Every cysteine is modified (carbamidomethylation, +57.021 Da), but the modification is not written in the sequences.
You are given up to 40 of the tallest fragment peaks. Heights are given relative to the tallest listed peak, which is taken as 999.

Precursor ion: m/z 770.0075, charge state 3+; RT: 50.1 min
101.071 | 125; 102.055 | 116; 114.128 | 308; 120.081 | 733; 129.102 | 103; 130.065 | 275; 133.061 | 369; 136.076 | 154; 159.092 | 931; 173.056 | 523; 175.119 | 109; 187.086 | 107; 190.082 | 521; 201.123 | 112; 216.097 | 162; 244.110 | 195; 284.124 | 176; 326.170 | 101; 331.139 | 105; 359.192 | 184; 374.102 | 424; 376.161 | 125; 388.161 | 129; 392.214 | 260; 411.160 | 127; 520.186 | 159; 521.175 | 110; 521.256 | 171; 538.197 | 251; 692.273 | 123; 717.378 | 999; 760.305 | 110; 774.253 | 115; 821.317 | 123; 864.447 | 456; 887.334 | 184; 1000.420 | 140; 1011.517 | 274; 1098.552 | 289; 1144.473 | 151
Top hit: QM(+15.99)DFPGESSSQSFFPVESGTK
Estimated confidence: highly likely, 90%
Alternatives: nothing close
Mods: oxidation on M2
Elemental formula: C100H146N24O37S
Theoretical neutral mass: 2307.0001 Da
Matched intensity: 53%
Bonds covered: 9 of 20
Order not fixed by the main ion series: Q1-F4, P5-G6, S8-Q11, P15-V16, S18-K21
Ions assigned:
392.214  y4
521.256  y5
717.378  y7
359.192  y7++
864.447  y8
1011.517  y9
1098.552  y10
538.197  b4
692.273  b6
821.317  b7
129.102  y1-H2O
374.102  b3-NH3
520.186  b4-H2O
521.175  b4-NH3
101.071  a1
216.097  internal SQ
284.124  internal PGE
326.170  internal PVE
102.055  immonium E
120.081  immonium F

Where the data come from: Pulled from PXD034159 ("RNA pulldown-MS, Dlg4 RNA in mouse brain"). The origin of the sample is Mus musculus. Conditions of this sample: material: brain lysate; extract: RNA pulldown eluate (biotin elution). Proteins were cut into peptides with trypsin. Spectra from Q Exactive HF.